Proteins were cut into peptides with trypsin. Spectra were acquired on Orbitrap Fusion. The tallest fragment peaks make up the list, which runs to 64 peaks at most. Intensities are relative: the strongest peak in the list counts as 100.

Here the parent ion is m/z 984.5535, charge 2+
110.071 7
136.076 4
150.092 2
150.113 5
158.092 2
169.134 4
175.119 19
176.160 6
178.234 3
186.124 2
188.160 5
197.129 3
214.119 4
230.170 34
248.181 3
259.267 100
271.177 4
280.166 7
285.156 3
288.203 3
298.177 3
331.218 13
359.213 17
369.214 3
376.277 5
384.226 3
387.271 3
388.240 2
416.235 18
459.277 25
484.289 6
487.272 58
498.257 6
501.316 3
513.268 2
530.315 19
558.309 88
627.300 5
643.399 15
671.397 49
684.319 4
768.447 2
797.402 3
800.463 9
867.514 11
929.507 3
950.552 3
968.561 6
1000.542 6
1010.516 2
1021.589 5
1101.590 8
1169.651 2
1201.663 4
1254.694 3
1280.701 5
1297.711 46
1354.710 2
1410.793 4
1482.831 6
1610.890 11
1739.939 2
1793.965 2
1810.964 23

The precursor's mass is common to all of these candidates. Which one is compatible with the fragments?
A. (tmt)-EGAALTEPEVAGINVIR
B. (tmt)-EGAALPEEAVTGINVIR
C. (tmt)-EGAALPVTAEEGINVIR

Answer: C

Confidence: high
Interpreted peaks: [(558.309, "b4"), (487.272, "b3"), (671.397, "b5"), (1297.711, "y12"), (230.170, "tag ion"), (459.277, "a3"), (175.119, "y1"), (530.315, "a4"), (416.235, "b2"), (359.213, "b1"), (643.399, "a5"), (331.218, "a1"), (867.514, "b7"), (800.463, "y7"), (1101.590, "y10"), (280.166, "int PVT-H2O"), (484.289, "y4-NH3"), (968.561, "b8"), (1000.542, "y9"), (498.257, "int PVTAE"), (1021.589, "b9-H2O"), (627.300, "int PVTAEE"), (1410.793, "y13"), (169.134, "int PV-CO"), (271.177, "y2-NH3"), (214.119, "int NV"), (197.129, "int PV"), (285.156, "int GIN"), (298.177, "int PVT"), (929.507, "y8"), (950.552, "b8-H2O"), (387.271, "y3"), (369.214, "int PVTA"), (288.203, "y2"), (501.316, "y4"), (384.226, "int GINV"), (158.092, "y1-NH3"), (388.240, "a2"), (1354.710, "b12"), (186.124, "int NV-CO"), (768.447, "b6")]